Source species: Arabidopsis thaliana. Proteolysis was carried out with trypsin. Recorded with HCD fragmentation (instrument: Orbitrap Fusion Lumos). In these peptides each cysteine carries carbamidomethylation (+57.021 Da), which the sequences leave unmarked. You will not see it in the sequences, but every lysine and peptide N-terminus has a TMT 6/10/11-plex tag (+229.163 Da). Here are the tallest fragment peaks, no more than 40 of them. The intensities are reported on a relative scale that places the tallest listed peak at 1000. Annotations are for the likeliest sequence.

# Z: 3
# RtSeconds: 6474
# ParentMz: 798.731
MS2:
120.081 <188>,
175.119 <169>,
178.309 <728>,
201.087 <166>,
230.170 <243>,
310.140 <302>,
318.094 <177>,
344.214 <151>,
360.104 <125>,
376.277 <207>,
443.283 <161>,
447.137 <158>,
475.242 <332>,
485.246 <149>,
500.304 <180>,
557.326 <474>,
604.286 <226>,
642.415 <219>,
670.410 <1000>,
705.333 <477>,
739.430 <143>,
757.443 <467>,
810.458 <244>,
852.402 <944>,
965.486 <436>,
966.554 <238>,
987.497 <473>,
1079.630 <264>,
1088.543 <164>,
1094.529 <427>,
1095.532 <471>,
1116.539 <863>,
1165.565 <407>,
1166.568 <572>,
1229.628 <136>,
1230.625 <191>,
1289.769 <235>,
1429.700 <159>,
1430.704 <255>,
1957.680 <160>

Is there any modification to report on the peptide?
Yes. The peptide carries the following: deamidation on N7.

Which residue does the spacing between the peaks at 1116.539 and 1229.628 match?
Measured gap 113.089 versus residue mass 113.084: a match to leucine or isoleucine (L/I).

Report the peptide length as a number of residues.
19 residues long.

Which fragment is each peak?
175.119 -> y1, 475.242 -> y3, 604.286 -> y4, 705.333 -> y5, 852.402 -> y6, 965.486 -> y7, 1094.529 -> y8, 1165.565 -> y9, 344.214 -> b1, 443.283 -> b2, 500.304 -> b3, 557.326 -> b4, 670.410 -> b5, 757.443 -> b6, 987.497 -> b8, 1116.539 -> b9, 1229.628 -> b10, 1429.700 -> b12, 739.430 -> b6-H2O, 642.415 -> a5, 1088.543 -> a9, 201.087 -> internal AE, 318.094 -> internal SN[+0.9840]D, 360.104 -> internal N[+0.9840]DE, 447.137 -> internal SN[+0.9840]DE, 120.081 -> imm(F), 230.170 -> cleaved tag, 1095.532 -> y8 M+1, 1166.568 -> y9 M+1, 1230.625 -> b10 M+1, 1430.704 -> b12 M+1

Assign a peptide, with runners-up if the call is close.
1) NVGGLSN[+0.9840]DELAEIFTEWNR (95%)

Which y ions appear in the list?
y1, y3, y4, y5, y6, y7, y8 and y9.

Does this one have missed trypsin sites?
Missed sites: 0.

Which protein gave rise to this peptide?
6-phosphogluconate dehydrogenase, decarboxylating 3, chloroplastic (PGD3, Q9FFR3), residues 211 to 229 (shared; other genes: 2).

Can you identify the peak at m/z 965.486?
That's y7 at m/z 965.486, in other words the last 7 residues (IFTEWNR), charge 1+.